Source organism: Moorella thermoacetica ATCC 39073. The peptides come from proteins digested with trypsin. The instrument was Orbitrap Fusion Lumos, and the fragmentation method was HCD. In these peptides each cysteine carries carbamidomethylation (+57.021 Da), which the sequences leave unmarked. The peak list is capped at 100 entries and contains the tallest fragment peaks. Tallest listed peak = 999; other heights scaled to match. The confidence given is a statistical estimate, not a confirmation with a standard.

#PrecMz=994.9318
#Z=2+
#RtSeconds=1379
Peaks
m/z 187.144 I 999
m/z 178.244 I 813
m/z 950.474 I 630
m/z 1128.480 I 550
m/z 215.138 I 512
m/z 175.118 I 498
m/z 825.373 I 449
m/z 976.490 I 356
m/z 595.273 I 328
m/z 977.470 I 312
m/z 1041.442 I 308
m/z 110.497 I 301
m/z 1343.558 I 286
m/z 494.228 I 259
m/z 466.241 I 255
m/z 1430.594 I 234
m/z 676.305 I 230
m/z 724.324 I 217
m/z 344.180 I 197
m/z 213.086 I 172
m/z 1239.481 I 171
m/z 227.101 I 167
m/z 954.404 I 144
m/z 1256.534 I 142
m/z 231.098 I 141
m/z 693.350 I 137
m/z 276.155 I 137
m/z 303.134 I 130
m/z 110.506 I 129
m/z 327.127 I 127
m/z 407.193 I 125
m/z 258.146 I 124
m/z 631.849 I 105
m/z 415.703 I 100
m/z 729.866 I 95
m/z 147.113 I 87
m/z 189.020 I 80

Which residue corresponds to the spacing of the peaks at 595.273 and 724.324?
A gap of 129.051 fits glutamate (E), residue mass 129.043.

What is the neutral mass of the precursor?
Neutral mass: 1987.849 Da; formula: (m/z − 1.00728) × 2.

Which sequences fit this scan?
#1 TLETNSSQSSETETSMEK - secure, 99%

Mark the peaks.
y1 at 147.11; a2 at 187.14; internal ET-H2O at 213.09; b2 at 215.14; internal ET at 231.10; y2-H2O at 258.15; y2 at 276.16; b3 at 344.18; y3 at 407.19; y4 at 494.23; y5 at 595.27; y6 at 724.32; y7 at 825.37; y8 at 954.40; y9 at 1041.44; y10 at 1128.48; y11-NH3 at 1239.48; y11 at 1256.53; y12 at 1343.56; y13 at 1430.59

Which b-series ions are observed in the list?
b2 and b3.

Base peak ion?
The signal at m/z 187.144 is annotated a2: the first 2 residues (TL), charge 1+, minus CO.

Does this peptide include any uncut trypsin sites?
None were missed.

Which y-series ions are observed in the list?
y1, y2, y3, y4, y5, y6, y7, y8, y9, y10, y11, y12 and y13.